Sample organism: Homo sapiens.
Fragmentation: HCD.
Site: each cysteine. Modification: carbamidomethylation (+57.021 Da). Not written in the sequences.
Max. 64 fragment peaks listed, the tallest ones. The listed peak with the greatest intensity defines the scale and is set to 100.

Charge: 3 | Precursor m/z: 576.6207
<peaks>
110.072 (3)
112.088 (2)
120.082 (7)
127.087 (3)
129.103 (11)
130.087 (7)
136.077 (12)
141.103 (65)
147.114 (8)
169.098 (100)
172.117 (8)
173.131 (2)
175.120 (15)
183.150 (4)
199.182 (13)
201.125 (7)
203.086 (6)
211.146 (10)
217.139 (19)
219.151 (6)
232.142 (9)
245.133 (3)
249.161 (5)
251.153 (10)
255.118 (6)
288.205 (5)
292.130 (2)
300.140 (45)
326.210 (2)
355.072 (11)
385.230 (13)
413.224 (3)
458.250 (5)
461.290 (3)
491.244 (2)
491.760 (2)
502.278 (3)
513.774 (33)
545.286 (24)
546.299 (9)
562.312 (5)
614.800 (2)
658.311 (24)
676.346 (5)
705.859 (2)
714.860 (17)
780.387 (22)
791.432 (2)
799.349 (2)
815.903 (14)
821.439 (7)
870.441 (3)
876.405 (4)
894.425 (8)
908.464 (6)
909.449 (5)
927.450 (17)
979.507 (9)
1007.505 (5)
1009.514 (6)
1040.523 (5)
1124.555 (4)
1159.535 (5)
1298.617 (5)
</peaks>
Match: PAMISSDTSYLSSRGR
Probability: 0.99
Modified residues: none
Elemental formula: C71H118N22O26S
Theoretical neutral mass: 1726.8308 Da
Mass error: +5.5 ppm
Explained intensity: 66%
From protein: 1-aminocyclopropane-1-carboxylate synthase-like protein 1 (ACCS, Q96QU6)
Observed mass: 1726.840 Da
Residues whose order the peaks leave open: S6-D7, T8-L11, S12-R14
Peak annotations: 175.120 = y(1); 232.142 = y(2); 562.312 = y(5); 513.774 = y(9)(2+); 614.800 = y(11)(2+); 714.860 = y(13)(2+); 780.387 = y(14)(2+); 815.903 = y(15)(2+); 169.098 = b(2); 300.140 = b(3); 413.224 = b(4); 458.250 = y(4)-17; 545.286 = y(5)-17; 821.439 = y(7)-17; 908.464 = y(8)-17; 1009.514 = y(9)-17; 1298.617 = y(12)-17; 705.859 = y(13)-18(2+); 141.103 = a(2); 385.230 = a(4); 173.131 = internal IS-28; 201.125 = internal IS; 203.086 = internal AM; 217.139 = internal MI-28; 245.133 = internal MI; 112.088 = imm(R-17); 136.077 = imm(Y)